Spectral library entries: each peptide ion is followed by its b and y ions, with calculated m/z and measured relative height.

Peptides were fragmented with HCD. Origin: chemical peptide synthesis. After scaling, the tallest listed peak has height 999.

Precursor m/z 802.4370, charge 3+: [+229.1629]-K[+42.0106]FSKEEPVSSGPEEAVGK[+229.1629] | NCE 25
(376.276 130)[y1] (433.297 999)[y2]
(479.774 250)[y7++] (508.285 60)[y8++]
(510.782 200)[b6++] (532.366 719)[y3]
(559.308 70)[b7++] (595.317 140)[y10++]
(603.403 539)[y4] (608.842 230)[b8++]
(652.358 130)[b9++] (693.377 350)[y12++]
(695.874 90)[b10++] (724.385 190)[b11++]
(732.445 240)[y5] (837.433 120)[b13++]
(891.514 70)[b5] (901.954 160)[b14++]
(937.473 270)[b15++] (958.541 370)[y7]
(987.007 80)[b16++] (1015.562 250)[y8]
(1020.556 440)[b6] (1102.594 180)[y9]
(1189.626 210)[y10] (1216.677 250)[b8]
(1303.710 90)[b9] (1385.747 90)[y12]
(1390.742 100)[b10] (1447.763 140)[b11]

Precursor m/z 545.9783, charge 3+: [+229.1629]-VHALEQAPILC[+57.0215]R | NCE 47
(175.119 260)[y1] (233.652 999)[b2++]
(269.171 440)[b3++] (325.713 100)[b4++]
(329.239 649)[b1] (329.689 30)[y5++]
(335.150 90)[y2] (390.234 100)[b5++]
(448.234 200)[y3] (454.264 20)[b6++]
(466.298 889)[b2] (537.335 509)[b3]
(561.318 120)[y4] (650.419 90)[b4]
(658.370 280)[y5] (729.408 70)[y6]
(779.461 70)[b5] (857.466 30)[y7]
(986.509 20)[y8]

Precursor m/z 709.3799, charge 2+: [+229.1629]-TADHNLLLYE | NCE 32
(311.124 60)[y2] (384.696 879)[b5++]
(441.238 999)[b6++] (497.780 390)[b7++]
(517.282 60)[b3] (554.322 70)[b8++]
(654.341 60)[b4] (768.384 60)[b5]
(881.468 50)[b6] (994.552 50)[b7]
(1107.636 20)[b8]

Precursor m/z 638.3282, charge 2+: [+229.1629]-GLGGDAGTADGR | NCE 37
(175.119 250)[y1] (232.140 999)[y2]
(287.192 100)[b1] (347.167 20)[y3]
(400.276 80)[b2] (457.297 30)[b3]
(514.319 30)[b4] (576.274 30)[y6]
(629.346 440)[b5] (647.311 380)[y7]
(700.383 90)[b6] (757.404 110)[b7]
(819.359 30)[y9] (858.452 70)[b8]
(876.381 80)[y10] (929.489 50)[b9]
(989.465 40)[y11] (1044.516 350)[b10]
(1101.537 40)[b11]

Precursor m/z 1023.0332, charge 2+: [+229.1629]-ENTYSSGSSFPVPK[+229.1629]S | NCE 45
(359.213 420)[b1] (463.308 150)[y2]
(473.256 330)[b2] (560.361 999)[y3]
(574.303 410)[b3] (659.429 50)[y4]
(737.367 270)[b4] (756.482 60)[y5]
(824.399 190)[b5] (911.431 70)[b6]
(968.452 110)[b7] (1055.484 150)[b8]
(1142.516 90)[b9]

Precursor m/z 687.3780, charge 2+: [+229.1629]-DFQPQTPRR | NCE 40
(175.119 999)[y1] (345.197 729)[b1]
(377.720 70)[y6++] (428.273 70)[y3]
(492.266 200)[b2] (515.283 150)[y8++]
(600.322 80)[b8++] (620.324 549)[b3]
(717.377 40)[b4] (754.432 80)[y6]
(845.435 130)[b5] (946.483 100)[b6]
(1029.559 80)[y8] (1199.637 90)[b8]

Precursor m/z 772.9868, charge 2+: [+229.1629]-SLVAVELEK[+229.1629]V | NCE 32
(317.202 529)[b1] (430.286 769)[b2]
(475.344 559)[y2] (529.355 999)[b3]
(600.392 729)[b4] (604.387 310)[y3]
(699.460 549)[b5] (714.447 899)[b9++]
(717.471 440)[y4] (828.503 480)[b6]
(846.513 529)[y5] (941.587 170)[b7]
(945.582 350)[y6] (1016.619 619)[y7]
(1070.630 220)[b8] (1115.687 280)[y8]
(1228.771 150)[y9]

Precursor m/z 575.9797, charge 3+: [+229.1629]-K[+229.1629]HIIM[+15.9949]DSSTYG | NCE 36
(239.103 929)[y2] (294.218 30)[b1++]
(340.150 30)[y3] (362.747 480)[b2++]
(419.289 849)[b3++] (475.831 999)[b4++]
(549.349 330)[b5++] (587.428 140)[b1]
(606.862 999)[b6++] (650.378 679)[b7++]
(693.894 410)[b8++] (724.487 60)[b2]
(744.418 180)[b9++] (837.571 60)[b3]
(950.655 40)[b4]

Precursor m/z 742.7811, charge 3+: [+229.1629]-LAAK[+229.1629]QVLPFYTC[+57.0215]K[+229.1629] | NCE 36
(343.254 140)[b1] (376.276 240)[y1]
(414.291 90)[b2] (421.797 90)[b4++]
(485.328 90)[b3] (485.826 539)[b5++]
(522.773 100)[y6++] (535.360 999)[b6++]
(536.306 130)[y2] (591.902 939)[b7++]
(637.354 250)[y3] (640.429 40)[b8++]
(713.963 110)[b9++] (795.495 50)[b10++]
(800.417 230)[y4] (842.586 30)[b4]
(907.026 50)[y11++] (942.544 70)[y12++]
(947.486 120)[y5] (970.645 90)[b5]
(1044.539 969)[y6] (1069.713 120)[b6]
(1157.623 190)[y7] (1182.797 140)[b7]
(1256.691 50)[y8]

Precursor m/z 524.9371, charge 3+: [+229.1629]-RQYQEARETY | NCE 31
(182.081 711)[y1] (193.639 203)[b1++]
(257.669 186)[b2++] (283.129 305)[y2]
(339.200 186)[b3++] (386.271 169)[b1]
(403.230 220)[b4++] (467.751 863)[b5++]
(503.269 372)[b6++] (568.273 119)[y4]
(639.310 999)[y5] (677.393 135)[b3]
(768.352 914)[y6] (896.411 406)[y7]
(1059.474 271)[y8] (1187.533 135)[y9]

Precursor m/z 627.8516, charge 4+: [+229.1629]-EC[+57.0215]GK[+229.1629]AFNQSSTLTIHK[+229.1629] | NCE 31
(257.171 666)[y2++] (313.713 166)[y3++]
(364.237 166)[y4++] (376.276 666)[y1]
(467.265 83)[b4++] (502.784 166)[b5++]
(513.335 999)[y2] (576.318 250)[b6++]
(626.419 250)[y3] (633.339 166)[b7++]
(697.369 250)[b8++] (727.466 333)[y4]
(740.885 250)[b9++] (784.401 416)[b10++]
(834.924 500)[b11++] (891.466 250)[b12++]
(941.990 416)[b13++] (998.532 83)[b14++]

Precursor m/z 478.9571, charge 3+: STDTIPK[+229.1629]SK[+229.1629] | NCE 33
(189.087 50)[b2] (304.114 10)[b3]
(376.276 20)[y1] (405.162 70)[b4]
(410.786 30)[y3++] (459.313 999)[y4++]
(463.308 20)[y2] (515.855 60)[y5++]
(566.379 60)[y6++] (623.892 140)[y7++]

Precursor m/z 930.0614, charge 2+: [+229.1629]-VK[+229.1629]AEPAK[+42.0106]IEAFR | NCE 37
(175.119 749)[y1] (322.187 110)[y2]
(329.239 330)[b1] (393.224 659)[y3]
(522.267 110)[y4] (527.837 210)[b6++]
(612.889 999)[b7++] (635.351 110)[y5]
(669.431 260)[b8++] (686.497 420)[b2]
(733.953 340)[b9++] (757.534 230)[b3]
(765.946 150)[y11++] (769.471 100)[b10++]
(805.457 80)[y6] (843.006 50)[b11++]
(876.494 50)[y7] (886.576 509)[b4]
(973.547 959)[y8] (983.629 30)[b5]
(1054.666 120)[b6] (1102.589 140)[y9]
(1173.626 210)[y10] (1224.772 160)[b7]
(1337.856 70)[b8] (1466.898 50)[b9]
(1530.884 120)[y11]